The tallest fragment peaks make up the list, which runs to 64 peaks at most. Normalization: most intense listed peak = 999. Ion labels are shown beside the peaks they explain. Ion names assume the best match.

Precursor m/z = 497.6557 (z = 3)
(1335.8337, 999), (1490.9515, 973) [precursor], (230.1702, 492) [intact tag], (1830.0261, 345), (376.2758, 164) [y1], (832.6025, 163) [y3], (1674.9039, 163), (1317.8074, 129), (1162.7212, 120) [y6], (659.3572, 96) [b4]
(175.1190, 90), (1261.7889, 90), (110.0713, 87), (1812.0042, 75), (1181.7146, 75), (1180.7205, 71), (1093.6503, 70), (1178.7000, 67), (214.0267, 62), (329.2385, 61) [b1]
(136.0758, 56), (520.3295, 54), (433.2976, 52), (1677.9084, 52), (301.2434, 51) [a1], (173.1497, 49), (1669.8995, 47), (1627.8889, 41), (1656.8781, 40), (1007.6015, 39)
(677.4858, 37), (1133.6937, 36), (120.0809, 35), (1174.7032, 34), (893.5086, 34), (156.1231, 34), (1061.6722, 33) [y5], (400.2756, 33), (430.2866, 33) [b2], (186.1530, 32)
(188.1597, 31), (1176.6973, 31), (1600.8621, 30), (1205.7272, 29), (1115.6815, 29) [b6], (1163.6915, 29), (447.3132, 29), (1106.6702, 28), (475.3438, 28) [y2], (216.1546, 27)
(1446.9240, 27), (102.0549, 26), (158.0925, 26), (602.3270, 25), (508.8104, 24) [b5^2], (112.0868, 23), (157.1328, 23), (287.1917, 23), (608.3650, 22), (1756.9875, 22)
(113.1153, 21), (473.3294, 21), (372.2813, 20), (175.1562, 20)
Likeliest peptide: [+229.1629]-VTNDK[+229.1629]VK[+229.1629]
Estimated probability: 0.90
Monoisotopic mass: 1489.9437 Da
Matched intensity: 39%
Backbone bonds with an ion: 5 of 6
Source protein: Factor VII-activating protease (HABP2, Q14520)
Protein positions: 261-267
Organism: Homo sapiens

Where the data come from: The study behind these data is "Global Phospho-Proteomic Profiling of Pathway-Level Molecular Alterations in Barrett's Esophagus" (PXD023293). Organism(s): Homo sapiens. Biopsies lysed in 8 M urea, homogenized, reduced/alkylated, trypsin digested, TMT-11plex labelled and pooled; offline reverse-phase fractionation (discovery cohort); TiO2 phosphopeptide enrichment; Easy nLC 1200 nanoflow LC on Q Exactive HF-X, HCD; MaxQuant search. Recorded for this sample: material: esophageal biopsy; multiplexed: Barrett's esophagus, paired adjacent normal and non-Barrett's control biopsies. The proteins underwent trypsin digestion. Instrument of acquisition: Q Exactive HF-X. Where isotope peaks gave a fragment's charge, it was converted to its singly charged m/z.